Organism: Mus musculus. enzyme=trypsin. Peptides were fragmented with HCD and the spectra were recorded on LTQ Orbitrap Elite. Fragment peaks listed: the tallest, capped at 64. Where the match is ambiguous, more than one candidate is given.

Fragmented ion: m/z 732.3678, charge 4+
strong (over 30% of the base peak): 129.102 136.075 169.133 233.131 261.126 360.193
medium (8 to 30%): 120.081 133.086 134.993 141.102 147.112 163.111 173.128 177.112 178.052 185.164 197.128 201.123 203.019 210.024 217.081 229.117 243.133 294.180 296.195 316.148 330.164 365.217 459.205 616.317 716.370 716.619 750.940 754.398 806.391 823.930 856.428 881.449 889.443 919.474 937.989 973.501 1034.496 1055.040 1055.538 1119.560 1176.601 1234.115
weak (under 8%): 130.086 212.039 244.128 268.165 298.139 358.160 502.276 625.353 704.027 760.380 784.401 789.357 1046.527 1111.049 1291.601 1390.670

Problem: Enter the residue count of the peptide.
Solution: Length: 24 residues.

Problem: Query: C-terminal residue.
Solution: Lysine (K).

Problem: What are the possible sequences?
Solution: M(ox)LVTDLEYALDKKVEQDLW(kyn)NHAFK [good]

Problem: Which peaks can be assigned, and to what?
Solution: 147.112 is y1, 294.180 is y2, 365.217 is y3, 502.276 is y4, 616.317 is y5, 806.391 is y6, 919.474 is y7, 1034.496 is y8, 1291.601 is y10, 1390.670 is y11, 823.930 is y13^2, 881.449 is y14^2, 937.989 is y15^2, 973.501 is y16^2, 1055.040 is y17^2, 1119.560 is y18^2, 784.401 is y19^3, 856.428 is y21^3, 889.443 is y22^3, 261.126 is b2, 360.193 is b3, 129.102 is y1-H2O, 130.086 is y1-NH3, 789.357 is y6-NH3, 1046.527 is y17-NH3^2, 1111.049 is y18-NH3^2, 197.128 is b2-CH4SO, 296.195 is b3-CH4SO, 625.353 is b6-CH4SO, 754.398 is b7-CH4SO, 760.380 is b13-NH3^2, 233.131 is a2, 716.370 is prec-CH4SO^4, 173.128 is int VT-CO, 201.123 is int VT, 217.081 is int TD, 229.117 is int DL, 243.133 is int LE, 244.128 is int DK, 298.139 is int VTD-H2O, 316.148 is int VTD, 330.164 is int TDL, 358.160 is int DLE, 459.205 is int TDLE, 120.081 is Imm-F, 136.075 is Imm-Y, 716.619 is prec-CH4SO^4+i, 1055.538 is y17^2+i

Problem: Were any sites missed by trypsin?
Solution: 2 missed: after K12 and K13.

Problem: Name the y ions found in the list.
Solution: y1, y2, y3, y4, y5, y6, y7, y8, y10, y11, y13, y14, y15, y16, y17, y18, y19, y21 and y22.

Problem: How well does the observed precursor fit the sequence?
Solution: Error in ppm: -5.5 (calculated m/z 732.3718).